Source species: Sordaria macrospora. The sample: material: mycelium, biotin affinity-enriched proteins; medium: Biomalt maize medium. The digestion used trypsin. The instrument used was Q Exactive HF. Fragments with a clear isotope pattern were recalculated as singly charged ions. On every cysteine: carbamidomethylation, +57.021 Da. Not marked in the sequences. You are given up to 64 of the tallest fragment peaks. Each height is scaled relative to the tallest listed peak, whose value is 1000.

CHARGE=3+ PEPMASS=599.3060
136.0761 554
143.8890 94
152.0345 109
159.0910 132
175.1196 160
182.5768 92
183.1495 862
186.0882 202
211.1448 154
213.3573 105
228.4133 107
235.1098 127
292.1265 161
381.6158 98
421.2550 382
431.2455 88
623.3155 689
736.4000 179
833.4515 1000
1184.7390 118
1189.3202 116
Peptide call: GQELLYAGMPISDVFR, 90%
Intensity explained: 78%; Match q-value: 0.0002; From protein: ATP citrate synthase (acl1, A0A8S8ZNB4); Observed mass: 1794.896 Da; Stretches of unproven order: G1-Q2, E3-M9, S12-D13, V14-F15
What each peak is: 833.4515 -> y7, 183.1495 -> internal PI-CO, 623.3155 -> y5, 136.0761 -> imm(Y), 421.2550 -> y3, 186.0882 -> b2, 736.4000 -> y6, 175.1196 -> y1, 211.1448 -> internal PI, 235.1098 -> internal YA